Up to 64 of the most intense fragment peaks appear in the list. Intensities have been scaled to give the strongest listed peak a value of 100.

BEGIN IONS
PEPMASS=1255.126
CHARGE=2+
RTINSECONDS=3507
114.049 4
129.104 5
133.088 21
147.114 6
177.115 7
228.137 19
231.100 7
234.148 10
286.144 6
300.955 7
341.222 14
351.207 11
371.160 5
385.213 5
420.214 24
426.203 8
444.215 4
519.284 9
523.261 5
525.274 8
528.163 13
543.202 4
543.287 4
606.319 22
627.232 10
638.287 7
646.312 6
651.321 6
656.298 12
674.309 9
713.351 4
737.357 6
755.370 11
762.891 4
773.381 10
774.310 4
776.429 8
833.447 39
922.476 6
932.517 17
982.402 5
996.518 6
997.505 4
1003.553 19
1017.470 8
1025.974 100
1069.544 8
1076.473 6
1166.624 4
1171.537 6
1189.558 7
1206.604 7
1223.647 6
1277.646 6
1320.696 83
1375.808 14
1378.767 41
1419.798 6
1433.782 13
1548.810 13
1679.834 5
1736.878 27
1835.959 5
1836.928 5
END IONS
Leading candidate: TESAN(+0.98)GLVGMDLPGYAVGGLSVGESK
Confidence: strong, 95%
Other candidates: nothing close
Share of listed intensity explained: 55%; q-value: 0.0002
Ion assignments: 147.11 y1; 234.15 y2; 420.21 y4; 519.28 y5; 606.32 y6; 776.43 y8; 833.45 y9; 932.52 y10; 1003.55 y11; 1166.62 y12; 1223.65 y13; 1320.70 y14; 1433.78 y15; 1548.81 y16; 1679.83 y17; 1736.88 y18; 1835.96 y19; 231.10 b2; 674.31 b7; 773.38 b8; 1076.47 b11; 1189.56 b12; 129.10 y1-H2O; 1206.60 y13-NH3; 371.16 b4-H2O; 656.30 b7-H2O; 755.37 b8-H2O; 1171.54 b12-H2O; 646.31 a7; 228.14 int. AVG; 286.14 int. N(+0.98)GL; 385.21 int. N(+0.98)GLV

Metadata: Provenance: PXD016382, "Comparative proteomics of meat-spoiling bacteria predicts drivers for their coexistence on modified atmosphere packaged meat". Recorded for this sample: material: bacterial cells; medium: meat simulation medium; time: exponential growth phase. Protease for the digest: trypsin. The peptide ions were fragmented by HCD; the mass spectrometer was Q Exactive HF-X.